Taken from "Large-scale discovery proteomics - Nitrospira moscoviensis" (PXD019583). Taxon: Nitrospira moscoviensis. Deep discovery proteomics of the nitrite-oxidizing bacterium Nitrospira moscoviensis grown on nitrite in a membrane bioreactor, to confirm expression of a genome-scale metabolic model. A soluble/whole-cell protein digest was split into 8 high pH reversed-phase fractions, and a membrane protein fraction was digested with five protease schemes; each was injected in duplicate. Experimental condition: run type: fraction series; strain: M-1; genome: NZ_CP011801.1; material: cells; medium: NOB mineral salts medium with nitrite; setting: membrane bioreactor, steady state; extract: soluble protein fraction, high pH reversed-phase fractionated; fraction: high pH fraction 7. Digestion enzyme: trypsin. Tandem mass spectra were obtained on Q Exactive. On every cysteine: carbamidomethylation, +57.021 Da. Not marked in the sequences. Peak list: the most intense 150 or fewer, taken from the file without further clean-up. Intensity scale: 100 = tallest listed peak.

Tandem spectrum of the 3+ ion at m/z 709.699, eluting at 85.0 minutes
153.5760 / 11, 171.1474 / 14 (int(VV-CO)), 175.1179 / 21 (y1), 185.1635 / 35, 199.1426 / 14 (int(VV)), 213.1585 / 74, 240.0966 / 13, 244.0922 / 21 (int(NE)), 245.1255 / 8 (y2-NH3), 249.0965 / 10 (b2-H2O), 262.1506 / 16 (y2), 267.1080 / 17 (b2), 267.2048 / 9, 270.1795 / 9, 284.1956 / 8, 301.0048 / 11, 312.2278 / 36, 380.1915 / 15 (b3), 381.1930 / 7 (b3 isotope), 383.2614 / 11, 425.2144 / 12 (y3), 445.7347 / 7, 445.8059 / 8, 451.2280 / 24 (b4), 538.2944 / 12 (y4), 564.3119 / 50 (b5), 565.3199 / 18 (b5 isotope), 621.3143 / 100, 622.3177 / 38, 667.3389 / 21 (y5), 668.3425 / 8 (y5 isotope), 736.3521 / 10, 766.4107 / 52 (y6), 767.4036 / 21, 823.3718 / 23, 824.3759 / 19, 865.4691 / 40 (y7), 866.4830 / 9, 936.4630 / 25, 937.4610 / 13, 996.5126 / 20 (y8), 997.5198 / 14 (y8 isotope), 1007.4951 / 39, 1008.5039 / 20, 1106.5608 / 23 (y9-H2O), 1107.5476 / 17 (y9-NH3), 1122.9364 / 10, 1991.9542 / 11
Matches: {"EHIALPVNEQMVVELYSR": "secure"}
Molecular formula: C94H151N25O29S; Theoretical neutral mass: 2126.0830 Da; Intensity explained: 44%; Backbone bonds with an ion: 12 of 17; From protein: Small ribosomal subunit protein uS4 (rpsD, A0A0K2G9P3); Protein positions: 191-208; Residues the ladder does not order: E1-H2, P6-Q10
Another precursor seems to contribute: VLVVAISDPFMAR, charge 2, m/z 709.39; its peaks: b2 213.1585, b3 312.2278, y5 621.3143, y7 823.3718, y8 936.4630, y9 1007.4951